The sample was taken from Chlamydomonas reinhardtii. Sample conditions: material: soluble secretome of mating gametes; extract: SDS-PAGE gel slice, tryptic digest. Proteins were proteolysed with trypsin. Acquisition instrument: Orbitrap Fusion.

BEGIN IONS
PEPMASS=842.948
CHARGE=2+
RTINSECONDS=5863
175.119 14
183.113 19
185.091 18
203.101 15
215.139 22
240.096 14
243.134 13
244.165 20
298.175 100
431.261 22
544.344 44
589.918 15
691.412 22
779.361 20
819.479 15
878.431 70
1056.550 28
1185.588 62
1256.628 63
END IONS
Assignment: TTLLAEGFQEIHTPK
Reliability: fairly confident
Chemical formula: C76H121N19O24 | Theoretical neutral mass: 1683.8832 Da | Matched intensity: 57%
Ion assignments: b2-H2O = 185.091, b2 = 203.101, TL internal = 215.139, EI internal = 243.134, y2 = 244.165, b3-H2O = 298.175, y9 = 1056.550, y10 = 1185.588, y11 = 1256.628